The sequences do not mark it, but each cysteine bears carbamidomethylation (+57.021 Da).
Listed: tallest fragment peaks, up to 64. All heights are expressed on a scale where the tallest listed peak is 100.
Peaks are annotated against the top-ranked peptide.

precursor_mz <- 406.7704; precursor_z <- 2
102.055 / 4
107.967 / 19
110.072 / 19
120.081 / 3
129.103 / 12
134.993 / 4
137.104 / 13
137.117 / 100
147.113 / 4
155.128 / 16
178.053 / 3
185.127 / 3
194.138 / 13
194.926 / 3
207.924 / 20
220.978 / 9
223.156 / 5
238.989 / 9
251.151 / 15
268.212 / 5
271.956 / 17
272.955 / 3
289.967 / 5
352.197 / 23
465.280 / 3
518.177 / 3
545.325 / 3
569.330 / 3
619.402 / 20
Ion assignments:
ion	m/z
y1-H2O	137.117
THL internal	352.197
y5	619.402
imm. H	110.072
y1	155.128
b2	194.138
y2	268.212
THLL internal	465.280
b5	545.325
Candidate: K[Label:13C(6)15N(2)]GTHLLK[Label:13C(6)15N(2)] (highly likely)
Modified residues: a heavy SILAC label on K1 and a heavy SILAC label on K7 | Chemical formula: C24[13C]12H65N7[15N]4O9 | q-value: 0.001 | Neutral mass: 811.526 Da

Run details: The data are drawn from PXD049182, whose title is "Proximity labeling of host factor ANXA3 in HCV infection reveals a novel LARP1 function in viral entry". Sample details: organism: Homo sapiens; hepatitis C virus; strain: Huh7.5; material: cell lysate streptavidin pull-down; extract: biotinylated proteins, streptavidin enrichment, in-gel trypsin digest. Cleaved with trypsin. Acquisition: HCD on Q Exactive.